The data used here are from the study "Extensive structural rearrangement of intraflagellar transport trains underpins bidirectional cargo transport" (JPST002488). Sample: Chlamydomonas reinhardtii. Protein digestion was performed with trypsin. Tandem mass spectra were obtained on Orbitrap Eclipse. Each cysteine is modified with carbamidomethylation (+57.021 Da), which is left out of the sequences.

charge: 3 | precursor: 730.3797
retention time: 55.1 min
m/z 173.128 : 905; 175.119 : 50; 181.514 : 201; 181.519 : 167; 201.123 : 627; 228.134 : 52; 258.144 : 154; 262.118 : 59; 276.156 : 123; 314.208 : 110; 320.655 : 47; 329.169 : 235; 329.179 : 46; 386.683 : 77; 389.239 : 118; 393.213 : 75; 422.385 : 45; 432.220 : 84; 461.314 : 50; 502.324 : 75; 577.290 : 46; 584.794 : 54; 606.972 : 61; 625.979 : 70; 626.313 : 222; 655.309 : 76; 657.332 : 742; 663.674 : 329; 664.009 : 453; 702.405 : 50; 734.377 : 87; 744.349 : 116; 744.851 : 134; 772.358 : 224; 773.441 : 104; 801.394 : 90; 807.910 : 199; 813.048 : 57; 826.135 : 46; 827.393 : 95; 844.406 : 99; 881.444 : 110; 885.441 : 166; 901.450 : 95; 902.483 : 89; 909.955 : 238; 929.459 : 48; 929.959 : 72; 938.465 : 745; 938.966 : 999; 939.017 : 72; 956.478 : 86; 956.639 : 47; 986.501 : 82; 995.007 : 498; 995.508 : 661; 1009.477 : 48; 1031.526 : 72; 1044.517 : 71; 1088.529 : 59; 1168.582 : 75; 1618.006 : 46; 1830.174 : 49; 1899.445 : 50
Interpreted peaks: y2 at 276.156 | y3 at 389.239 | y4 at 502.324 | y6 at 702.405 | y7 at 773.441 | y8 at 902.483 | y9 at 1031.526 | y10 at 1168.582 | y10++ at 584.794 | y13++ at 734.377 | y14++ at 807.910 | y15++ at 881.444 | y16++ at 909.955 | y17++ at 938.465 | y17+++ at 625.979 | y18++ at 995.007 | y18+++ at 663.674 | b2 at 201.123 | b3 at 314.208 | b16++ at 844.406 | y2-H2O at 258.144 | y16-NH3++ at 901.450 | y17-H2O++ at 929.459 | y17-NH3++ at 929.959 | y18-NH3++ at 986.501 | a2 at 173.128 | internal-LGG at 228.134 | internal-GGF at 262.118 | y18+++ isotope at 664.009 | y17++ isotope at 938.966 | y18++ isotope at 995.508
Peptide matches:
1) SLLGGFFGNKHEEAAELLEK (99%)
Theoretical neutral mass: 2188.1164 Da
Precursor error: +0.4 ppm
Matched intensity: 67%
Cleavages seen: 14 of 19
Source protein: Uncharacterized protein (CHLRE_02g099150v5, A8I1Y7)
Protein positions: 21-40
Measured neutral mass: 2188.117 Da
Stretches of unproven order: S1-L2, G8-K10, A15-E16, E19-K20